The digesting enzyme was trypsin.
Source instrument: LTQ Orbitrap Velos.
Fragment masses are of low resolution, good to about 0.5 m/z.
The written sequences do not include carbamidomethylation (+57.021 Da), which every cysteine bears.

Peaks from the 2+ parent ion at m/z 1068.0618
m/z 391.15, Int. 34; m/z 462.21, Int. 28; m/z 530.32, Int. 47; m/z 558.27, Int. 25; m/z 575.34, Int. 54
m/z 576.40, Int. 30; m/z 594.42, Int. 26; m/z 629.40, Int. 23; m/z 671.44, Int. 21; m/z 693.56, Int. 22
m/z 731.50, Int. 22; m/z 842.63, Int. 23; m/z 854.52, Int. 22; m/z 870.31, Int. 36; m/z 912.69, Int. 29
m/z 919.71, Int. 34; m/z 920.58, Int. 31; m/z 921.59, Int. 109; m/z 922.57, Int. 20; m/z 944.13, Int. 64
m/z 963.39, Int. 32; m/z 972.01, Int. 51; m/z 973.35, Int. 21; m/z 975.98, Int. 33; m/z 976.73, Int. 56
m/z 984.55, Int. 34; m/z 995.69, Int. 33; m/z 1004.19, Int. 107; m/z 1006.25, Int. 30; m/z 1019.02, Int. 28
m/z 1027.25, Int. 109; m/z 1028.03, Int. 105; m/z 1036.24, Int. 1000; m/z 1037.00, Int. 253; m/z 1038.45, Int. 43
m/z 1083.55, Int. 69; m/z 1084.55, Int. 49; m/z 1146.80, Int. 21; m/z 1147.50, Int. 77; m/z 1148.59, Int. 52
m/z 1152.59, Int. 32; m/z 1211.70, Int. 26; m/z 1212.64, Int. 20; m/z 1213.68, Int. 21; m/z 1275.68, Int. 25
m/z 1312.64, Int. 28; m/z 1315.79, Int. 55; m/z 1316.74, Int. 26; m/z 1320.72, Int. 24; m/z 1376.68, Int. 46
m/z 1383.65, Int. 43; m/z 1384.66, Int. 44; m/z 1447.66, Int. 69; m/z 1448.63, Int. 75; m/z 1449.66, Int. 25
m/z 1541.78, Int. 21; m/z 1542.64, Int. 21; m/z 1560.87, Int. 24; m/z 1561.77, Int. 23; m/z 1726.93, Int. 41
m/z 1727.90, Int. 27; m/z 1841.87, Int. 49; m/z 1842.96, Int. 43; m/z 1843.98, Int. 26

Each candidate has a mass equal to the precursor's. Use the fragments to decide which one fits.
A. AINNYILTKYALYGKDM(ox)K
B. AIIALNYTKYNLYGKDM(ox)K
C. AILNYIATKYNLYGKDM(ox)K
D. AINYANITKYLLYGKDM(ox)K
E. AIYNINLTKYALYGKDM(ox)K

The answer is C. Count the b and y ions that match: 8 for A, 13 for B, 16 for C, 11 for D and 10 for E.

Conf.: 99%
What each peak is:
ion	m/z
y7	870.31
y8 +N	984.55
y9 +Y	1147.50
y10 +K	1275.68
y11 +T	1376.68
y12 +A	1447.66
y13 +I	1560.87
y16²⁺ +LNY	975.98
b5	575.34
b13	1541.78
b15 +GK	1726.93
b16 +D	1841.87
b16²⁺	921.59
y3-H2O	391.15
b5-NH3	558.27
b6-NH3	671.44
a7	731.50
y9 isotope	1148.59
y12 isotope	1448.63
b13 isotope	1542.64
y13 isotope	1561.77
b15 isotope	1727.90
b16 isotope	1842.96